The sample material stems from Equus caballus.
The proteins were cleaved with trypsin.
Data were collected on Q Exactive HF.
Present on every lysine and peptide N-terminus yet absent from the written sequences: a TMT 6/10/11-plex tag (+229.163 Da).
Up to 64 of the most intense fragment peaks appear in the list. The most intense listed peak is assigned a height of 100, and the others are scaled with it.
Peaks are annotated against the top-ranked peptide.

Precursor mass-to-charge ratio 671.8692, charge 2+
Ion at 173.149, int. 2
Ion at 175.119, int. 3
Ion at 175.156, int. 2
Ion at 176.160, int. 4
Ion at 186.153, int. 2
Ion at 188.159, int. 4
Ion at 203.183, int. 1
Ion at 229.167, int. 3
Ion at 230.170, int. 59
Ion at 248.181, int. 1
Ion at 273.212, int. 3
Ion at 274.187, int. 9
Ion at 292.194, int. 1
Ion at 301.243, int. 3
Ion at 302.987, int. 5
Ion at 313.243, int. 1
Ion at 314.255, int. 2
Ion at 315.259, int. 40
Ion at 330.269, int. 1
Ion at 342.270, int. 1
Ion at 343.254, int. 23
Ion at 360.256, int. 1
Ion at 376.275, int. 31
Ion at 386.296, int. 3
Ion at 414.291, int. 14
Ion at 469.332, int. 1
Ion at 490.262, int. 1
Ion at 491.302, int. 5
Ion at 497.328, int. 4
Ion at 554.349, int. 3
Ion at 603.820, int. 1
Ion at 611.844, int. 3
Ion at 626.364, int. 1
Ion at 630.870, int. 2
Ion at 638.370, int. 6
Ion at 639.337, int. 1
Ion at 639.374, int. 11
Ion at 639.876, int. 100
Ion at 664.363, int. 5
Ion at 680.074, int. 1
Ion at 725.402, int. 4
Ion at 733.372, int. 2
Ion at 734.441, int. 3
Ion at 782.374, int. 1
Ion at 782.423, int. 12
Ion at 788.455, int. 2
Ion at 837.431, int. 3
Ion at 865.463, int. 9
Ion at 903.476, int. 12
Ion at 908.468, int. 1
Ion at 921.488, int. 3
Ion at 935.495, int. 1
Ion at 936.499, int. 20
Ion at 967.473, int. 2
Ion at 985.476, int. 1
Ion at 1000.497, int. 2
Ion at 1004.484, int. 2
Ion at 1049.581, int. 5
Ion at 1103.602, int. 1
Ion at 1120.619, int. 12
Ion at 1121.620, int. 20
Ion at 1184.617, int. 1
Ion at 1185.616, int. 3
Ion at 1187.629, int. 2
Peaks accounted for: 230.17: tag ion | 315.26: a1 | 343.25: b1 | 376.28: y1 | 386.30: a2 | 414.29: b2 | 491.30: y2 | 497.33: b3-CH4SO | 554.35: b4-CH4SO | 638.37: y3 | 639.88: parent-CH4SO^2 | 725.40: y4 | 782.42: y5 | 788.46: b6-CH4SO | 865.46: y6-CH4SO | 903.48: b7-CH4SO | 936.50: y7-CH4SO | 967.47: b7 | 1000.50: y7
Shortlist:
1. IAM[Oxidation]GSFDK, probability 99%
Molecular formula: C54[13C]8H101N11[15N]2O17S | Calculated monoisotopic mass: 1341.7368 Da | Intensity explained: 71% | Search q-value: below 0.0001 | Protein match: Medium-chain specific acyl-CoA dehydrogenase, mitochondrial (ACADM, A0A3Q2HVF7) | Neutral mass: 1341.724 Da | Order not fixed by the main ion series: none